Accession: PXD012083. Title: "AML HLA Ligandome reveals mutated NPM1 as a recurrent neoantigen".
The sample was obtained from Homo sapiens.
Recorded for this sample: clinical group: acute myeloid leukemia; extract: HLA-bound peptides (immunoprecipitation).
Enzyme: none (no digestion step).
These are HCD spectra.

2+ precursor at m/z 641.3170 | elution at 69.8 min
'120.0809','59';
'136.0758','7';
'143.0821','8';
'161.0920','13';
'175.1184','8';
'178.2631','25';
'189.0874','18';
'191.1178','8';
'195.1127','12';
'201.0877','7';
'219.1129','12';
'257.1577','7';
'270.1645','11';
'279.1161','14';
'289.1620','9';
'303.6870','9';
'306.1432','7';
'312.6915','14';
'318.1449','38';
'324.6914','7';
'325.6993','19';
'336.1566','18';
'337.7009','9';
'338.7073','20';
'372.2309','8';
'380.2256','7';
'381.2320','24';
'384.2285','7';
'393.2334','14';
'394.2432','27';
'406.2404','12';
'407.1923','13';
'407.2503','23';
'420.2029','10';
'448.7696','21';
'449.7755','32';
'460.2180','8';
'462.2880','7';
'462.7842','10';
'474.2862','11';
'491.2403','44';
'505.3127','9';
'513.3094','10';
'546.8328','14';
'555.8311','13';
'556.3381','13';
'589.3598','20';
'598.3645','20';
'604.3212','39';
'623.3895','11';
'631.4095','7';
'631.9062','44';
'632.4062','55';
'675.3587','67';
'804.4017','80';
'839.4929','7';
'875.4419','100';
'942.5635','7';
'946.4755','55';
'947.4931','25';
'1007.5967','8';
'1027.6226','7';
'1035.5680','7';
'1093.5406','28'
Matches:
1. TSFAAEAIAMNR (99%)
PTMs: none
Formula: C54H88N16O18S
Calculated mass: 1280.6183 Da
Mass error: +0.9 ppm
Share of listed intensity explained: 51%
Backbone bonds with an ion: 10 of 11
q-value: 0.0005
Source protein: MAP kinase-interacting serine/threonine-protein kinase 2 (MKNK2, Q9HBH9)
Protein positions: 393-404
Organism: Homo sapiens
Measured neutral mass: 1280.619 Da
Residues the ladder does not order: T1-S2
Peak annotations: {"y8": 875.4419, "y7": 804.4017, "y6": 675.3587, "immonium F": 120.0809, "y9": 946.4755, "y4": 491.2403, "y5": 604.3212, "b3-H2O": 318.1449, "y10": 1093.5406, "b2": 189.0874, "b3": 336.1566, "a2": 161.0920, "b4": 407.1923, "int. FA": 219.1129, "y3": 420.2029, "y2": 289.1620, "b5-H2O": 460.2180, "y1": 175.1184, "int. AA": 143.0821, "int. FA-CO": 191.1178, "int. AE": 201.0877, "int. SFA": 306.1432}